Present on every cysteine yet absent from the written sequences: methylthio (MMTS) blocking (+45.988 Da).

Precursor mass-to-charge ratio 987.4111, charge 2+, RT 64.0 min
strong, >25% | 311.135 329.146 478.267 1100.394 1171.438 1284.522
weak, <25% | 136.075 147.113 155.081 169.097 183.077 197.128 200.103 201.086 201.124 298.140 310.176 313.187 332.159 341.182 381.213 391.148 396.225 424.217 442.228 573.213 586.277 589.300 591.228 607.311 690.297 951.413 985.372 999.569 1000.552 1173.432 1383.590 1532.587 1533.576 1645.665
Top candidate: EAQLCVLADNCDEPAYK [very strong, 99%]
Mods: only the fixed ones
Formula: C81H128N20O29S4
Backbone bonds with an ion: 13 of 16
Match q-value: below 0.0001
Protein match: 40S ribosomal protein S12 (LOC103511878, Q0PXZ6)
Position in protein: 51-67
Protein's organism: Diaphorina citri
Observed mass: 1972.808 Da
Residues the ladder does not order: E1-A2, N10-D12
Peaks accounted for: 478.267 = y_4, 1171.438 = y_10, 329.146 = b_3, 311.135 = b_3-H2O, 1284.522 = y_11, 1100.394 = y_9, 424.217 = b_4-H2O, 1532.587 = y_13, 136.075 = immonium Y, 183.077 = b_2-H2O, 985.372 = y_8, 607.311 = y_5, 310.176 = y_2, 200.103 = int AQ, 589.300 = y_5-H2O, 1383.590 = y_12, 690.297 = b_6, 442.228 = b_4, 169.097 = int PA, 1645.665 = y_14, 591.228 = b_5, 573.213 = b_5-H2O, 147.113 = y_1, 381.213 = y_3, 332.159 = int PAY, 391.148 = int QLC, 298.140 = int EPA, 201.086 = b_2, 313.187 = int AQL

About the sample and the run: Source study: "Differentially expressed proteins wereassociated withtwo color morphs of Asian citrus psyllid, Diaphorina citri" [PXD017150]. This one is from Diaphorina citri. The study compares protein profiles of blue and non-blue (gray and yellow) color morphs of the Asian citrus psyllid, which differ in flight capacity and in how efficiently they transmit the Huanglongbing-associated bacterium. It also asks how infection with that bacterium changes the abundance of immunity-related proteins in each morph. Proteins were cut into peptides with trypsin. The instrument was Q Exactive.